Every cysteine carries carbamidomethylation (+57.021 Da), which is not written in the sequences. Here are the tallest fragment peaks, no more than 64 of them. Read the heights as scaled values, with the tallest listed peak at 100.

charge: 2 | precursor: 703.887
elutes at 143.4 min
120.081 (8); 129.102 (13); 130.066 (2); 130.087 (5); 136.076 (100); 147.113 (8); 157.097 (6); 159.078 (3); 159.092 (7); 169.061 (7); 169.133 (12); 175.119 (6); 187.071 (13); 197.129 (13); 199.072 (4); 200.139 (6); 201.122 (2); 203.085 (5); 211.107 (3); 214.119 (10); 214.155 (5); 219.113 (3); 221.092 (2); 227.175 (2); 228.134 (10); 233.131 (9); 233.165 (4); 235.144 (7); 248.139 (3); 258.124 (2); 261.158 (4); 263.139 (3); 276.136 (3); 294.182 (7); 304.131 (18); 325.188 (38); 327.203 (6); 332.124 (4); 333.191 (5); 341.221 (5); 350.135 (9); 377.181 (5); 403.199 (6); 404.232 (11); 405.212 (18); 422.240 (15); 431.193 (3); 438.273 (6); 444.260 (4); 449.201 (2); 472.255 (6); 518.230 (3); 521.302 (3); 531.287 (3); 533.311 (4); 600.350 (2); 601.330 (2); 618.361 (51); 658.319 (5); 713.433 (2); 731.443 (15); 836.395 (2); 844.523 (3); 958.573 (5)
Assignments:
Y immonium: 136.076
y5: 618.361
int. PVQ: 325.188
y3-NH3: 405.212
y6: 731.443
y3: 422.240
b2: 187.071
y1-H2O: 129.102
int. PV: 197.129
int. PV-CO: 169.133
y3-H2O: 404.232
int. NL: 228.134
int. VN: 214.119
b3: 350.135
F immonium: 120.081
y1: 147.113
b2-H2O: 169.061
int. YV-CO: 235.144
y2: 294.182
int. NLLP: 438.273
int. PVQF: 472.255
int. NL-CO: 200.139
int. VNL: 327.203
int. NLL: 341.221
b6-H2O: 658.319
y8: 958.573
y1-NH3: 130.087
int. YVN: 377.181
b3-H2O: 332.124
int. QF-CO: 248.139
y4: 521.302
int. QF: 276.136
b4-H2O: 431.193
a2: 159.078
int. YV: 263.139
y7: 844.523
int. GY: 221.092
int. LL: 227.175
b4: 449.201
y5-NH3: 601.330
Best candidate: EGYVNLLPVQFK
Assignment confidence: 99%
PTMs: none | Formula: C67H103N15O18 | Calculated monoisotopic mass: 1405.7606 Da | Share of listed intensity explained: 80% | Backbone bonds with an ion: 10 of 11 | Protein match: Ribosomal RNA large subunit methyltransferase A (rrmA, B4EYJ4) | Position in protein: 32-43 | Taxon: Proteus mirabilis | Order not fixed by the main ion series: E1-G2

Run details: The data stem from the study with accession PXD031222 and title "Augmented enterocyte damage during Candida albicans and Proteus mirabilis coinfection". The study's record names Candida albicans and Proteus mirabilis HI4320. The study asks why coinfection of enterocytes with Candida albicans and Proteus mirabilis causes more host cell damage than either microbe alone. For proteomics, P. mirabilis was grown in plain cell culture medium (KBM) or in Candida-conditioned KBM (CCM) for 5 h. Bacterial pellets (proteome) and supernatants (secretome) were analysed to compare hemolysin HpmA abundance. Conditions of this sample: strain: HI4320; medium: KBM cell culture medium; treatment: none (unconditioned medium); time: 5 h. Proteins were cut into peptides with trypsin. Source instrument: Q Exactive HF.